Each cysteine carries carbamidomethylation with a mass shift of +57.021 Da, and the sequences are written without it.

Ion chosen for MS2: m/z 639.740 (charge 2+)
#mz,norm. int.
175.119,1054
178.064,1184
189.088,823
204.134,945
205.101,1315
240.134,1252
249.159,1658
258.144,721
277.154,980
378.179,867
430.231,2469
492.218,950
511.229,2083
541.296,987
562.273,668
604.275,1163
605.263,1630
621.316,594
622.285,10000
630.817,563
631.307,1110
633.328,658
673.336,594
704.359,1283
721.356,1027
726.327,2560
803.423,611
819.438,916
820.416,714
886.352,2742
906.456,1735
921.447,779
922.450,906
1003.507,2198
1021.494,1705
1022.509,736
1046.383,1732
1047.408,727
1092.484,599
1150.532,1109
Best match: MTCCSFNCAK (99%)
Elemental formula: C49H79N15O17S4; Calculated mass: 1277.4661 Da; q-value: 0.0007; Residues the ladder does not order: M1-T2, S5-F6, C8-K10
Interpreted peaks: y7 886.352; y6 726.327; y8 1046.383; a2 205.101; y4 492.218; y3 378.179

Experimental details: Derived from Mustela nigripes. Semen pellets lysed in RIPA buffer with protease/phosphatase inhibitors; S-Trap tryptic digestion; C18 nanoLC (60 min) on Orbitrap Exploris 480, data-dependent top-30 HCD acquisition; label-free quantification with MSFragger/IonQuant. The sample: material: semen (pooled by diet group); method: C18 nanoLC 60 min, Orbitrap Exploris 480, data-dependent acquisition. The peptides come from proteins digested with trypsin.